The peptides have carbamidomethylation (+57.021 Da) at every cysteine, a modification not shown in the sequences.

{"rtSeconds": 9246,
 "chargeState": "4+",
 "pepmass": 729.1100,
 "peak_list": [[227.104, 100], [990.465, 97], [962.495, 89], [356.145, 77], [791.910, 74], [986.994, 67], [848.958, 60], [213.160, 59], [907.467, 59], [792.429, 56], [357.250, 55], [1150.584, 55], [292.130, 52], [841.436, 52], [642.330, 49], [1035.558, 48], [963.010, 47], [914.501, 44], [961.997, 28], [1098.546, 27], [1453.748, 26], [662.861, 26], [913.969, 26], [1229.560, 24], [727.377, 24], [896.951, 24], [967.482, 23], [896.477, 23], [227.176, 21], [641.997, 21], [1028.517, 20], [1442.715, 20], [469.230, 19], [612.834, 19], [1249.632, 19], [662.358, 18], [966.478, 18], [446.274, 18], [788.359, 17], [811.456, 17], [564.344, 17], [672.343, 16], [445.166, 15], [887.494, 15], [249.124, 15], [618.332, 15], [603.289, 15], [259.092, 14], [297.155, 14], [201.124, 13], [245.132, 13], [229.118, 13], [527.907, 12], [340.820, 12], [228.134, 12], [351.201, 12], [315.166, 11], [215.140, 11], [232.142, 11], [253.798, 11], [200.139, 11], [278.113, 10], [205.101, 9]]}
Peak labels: {"y4": 564.344, "y7": 907.467, "y8": 1035.558, "y9": 1150.584, "y12": 1453.748, "y12^2": 727.377, "y13^2": 791.910, "y14^2": 841.436, "y16^2": 986.994, "y5-NH3": 662.358, "y15-NH3^2": 896.951, "b12-NH3": 1442.715, "internal-YAG": 292.130}
Putative peptide: (carb)-QHYAGKVLYQVEGFVDKNNDLLYR picked at isotope +1 - 80%

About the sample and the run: Taxonomy: Homo sapiens. Sample details: material: colon mucosa biopsy (sigmoid); clinical group: healthy control; method: nanoLC C18, Q Exactive Plus, positive DDA, label-free. Fragmentation was done with HCD.